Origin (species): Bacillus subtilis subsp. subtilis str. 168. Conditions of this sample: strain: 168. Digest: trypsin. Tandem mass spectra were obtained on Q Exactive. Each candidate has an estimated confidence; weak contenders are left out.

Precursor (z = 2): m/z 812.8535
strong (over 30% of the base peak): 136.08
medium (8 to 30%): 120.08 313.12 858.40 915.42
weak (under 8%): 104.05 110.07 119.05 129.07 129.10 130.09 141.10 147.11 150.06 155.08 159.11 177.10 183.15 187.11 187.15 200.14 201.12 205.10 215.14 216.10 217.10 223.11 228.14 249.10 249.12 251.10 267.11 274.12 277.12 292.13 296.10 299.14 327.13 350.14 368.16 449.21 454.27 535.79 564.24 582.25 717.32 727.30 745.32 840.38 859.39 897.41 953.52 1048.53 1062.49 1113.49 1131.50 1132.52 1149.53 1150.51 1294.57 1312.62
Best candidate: EHTVDYIGFSYYM, 99%
Chemical formula: C76H101N15O23S
Matched intensity: 83%
From protein: Aryl-phospho-beta-D-glucosidase BglH (bglH, P40740)
Matched peaks: y1 (150.06) | y2 (313.12) | b2 (267.11) | b3 (368.16) | b5 (582.25) | b6 (745.32) | b7 (858.40) | b8 (915.42) | b9 (1062.49) | b10 (1149.53) | b2-H2O (249.10) | b3-H2O (350.14) | b4-H2O (449.21) | b5-H2O (564.24) | b6-H2O (727.30) | b7-H2O (840.38) | b8-H2O (897.41) | b10-H2O (1131.50) | b11-H2O (1294.57) | a6 (717.32) | int GF-CO (177.10) | int TV (201.12) | int GF (205.10) | int SY-CO (223.11) | int SY (251.10) | int GFS-H2O (274.12) | int GFS (292.13) | int YY-CO (299.14) | int YY (327.13) | imm M (104.05) | imm H (110.07) | imm F (120.08) | imm Y (136.08)